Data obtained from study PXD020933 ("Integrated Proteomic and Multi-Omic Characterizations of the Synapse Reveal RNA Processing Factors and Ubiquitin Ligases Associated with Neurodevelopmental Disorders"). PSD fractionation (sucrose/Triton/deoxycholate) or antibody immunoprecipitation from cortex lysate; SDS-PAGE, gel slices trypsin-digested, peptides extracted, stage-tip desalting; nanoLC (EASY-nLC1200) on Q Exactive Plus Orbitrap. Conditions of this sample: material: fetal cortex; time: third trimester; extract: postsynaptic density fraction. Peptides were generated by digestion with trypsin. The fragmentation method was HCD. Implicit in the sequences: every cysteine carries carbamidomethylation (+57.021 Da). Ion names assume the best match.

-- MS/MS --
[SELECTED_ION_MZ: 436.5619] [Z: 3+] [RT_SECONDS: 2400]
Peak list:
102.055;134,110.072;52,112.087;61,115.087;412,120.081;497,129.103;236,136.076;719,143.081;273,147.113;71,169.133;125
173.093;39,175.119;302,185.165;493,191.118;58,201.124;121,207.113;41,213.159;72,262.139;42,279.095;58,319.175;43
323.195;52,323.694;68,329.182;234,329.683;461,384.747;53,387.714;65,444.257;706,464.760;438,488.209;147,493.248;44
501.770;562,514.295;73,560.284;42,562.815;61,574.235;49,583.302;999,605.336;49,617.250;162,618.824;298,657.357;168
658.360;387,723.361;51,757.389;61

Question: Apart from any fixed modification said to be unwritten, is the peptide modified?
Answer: No, nothing to report.

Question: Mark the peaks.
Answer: immonium E = 102.055, immonium R-NH3 = 112.087, a2 = 115.087, immonium Y = 136.076, b2 = 143.081, y1 = 175.119, internal YD = 279.095, y5++ = 323.195, y6++ = 387.714, y7++ = 444.257, y8++ = 501.770, y9++ = 583.302, y10++ = 618.824, y6-NH3 = 757.389

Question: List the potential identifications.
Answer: AAYDIEVNTRR - 99%